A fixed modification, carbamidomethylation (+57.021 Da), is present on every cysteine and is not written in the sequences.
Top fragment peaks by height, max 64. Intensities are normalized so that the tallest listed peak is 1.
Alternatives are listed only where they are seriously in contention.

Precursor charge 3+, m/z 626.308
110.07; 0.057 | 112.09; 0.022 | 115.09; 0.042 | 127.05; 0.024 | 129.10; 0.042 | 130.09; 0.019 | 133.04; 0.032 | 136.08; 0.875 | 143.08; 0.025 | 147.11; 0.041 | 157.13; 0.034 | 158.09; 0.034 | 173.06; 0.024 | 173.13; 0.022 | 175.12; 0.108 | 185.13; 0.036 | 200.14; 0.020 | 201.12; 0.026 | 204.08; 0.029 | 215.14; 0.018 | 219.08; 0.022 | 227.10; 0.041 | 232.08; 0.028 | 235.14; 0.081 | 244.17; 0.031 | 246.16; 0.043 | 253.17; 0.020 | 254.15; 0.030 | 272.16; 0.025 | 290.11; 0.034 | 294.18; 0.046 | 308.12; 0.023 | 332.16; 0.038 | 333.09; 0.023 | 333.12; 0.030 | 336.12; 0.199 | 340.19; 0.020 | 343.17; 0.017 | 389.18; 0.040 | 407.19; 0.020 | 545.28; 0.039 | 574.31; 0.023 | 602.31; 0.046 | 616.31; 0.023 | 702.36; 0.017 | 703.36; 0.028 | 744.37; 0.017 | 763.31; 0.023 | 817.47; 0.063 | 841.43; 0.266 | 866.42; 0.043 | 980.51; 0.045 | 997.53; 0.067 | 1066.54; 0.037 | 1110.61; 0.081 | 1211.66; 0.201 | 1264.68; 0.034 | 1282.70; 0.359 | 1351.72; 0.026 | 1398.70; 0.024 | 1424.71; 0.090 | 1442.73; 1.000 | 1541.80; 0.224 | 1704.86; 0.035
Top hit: GDYVCATLRPGAAGGAGGAR (99%)
Modifications: only the fixed ones
Calculated monoisotopic mass: 1875.9010 Da
Cleavages seen: 13 of 19
Protein: Ribosome biogenesis protein BOP1 homolog (LOC118267906, A0A9R0ETG4)
Neutral mass: 1875.902 Da
Matched peaks: 112.09 = imm(R-NH3), 115.09 = int(AA-CO), 133.04 = imm(C(cam)), 136.08 = imm(Y), 143.08 = int(AA), 158.09 = y1-NH3, 173.06 = b2, 175.12 = y1, 204.08 = int(CA-CO), 215.14 = int(TL), 232.08 = int(CA), 246.16 = y2, 308.12 = a3, 333.12 = int(CAT), 336.12 = b3, 343.17 = y4-NH3, 545.28 = y7, 616.31 = y8, 744.37 = y10, 841.43 = y11, 980.51 = y12-NH3, 997.53 = y12, 1110.61 = y13, 1211.66 = y14, 1264.68 = y15-H2O, 1282.70 = y15, 1424.71 = y16-H2O, 1442.73 = y16, 1541.80 = y17, 1704.86 = y18

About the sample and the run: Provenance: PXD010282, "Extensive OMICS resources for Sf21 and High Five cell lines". The study's record names Spodoptera frugiperda and Trichoplusia ni. Cleaved with trypsin. Charge deconvolution was applied to those fragments whose charge was readable.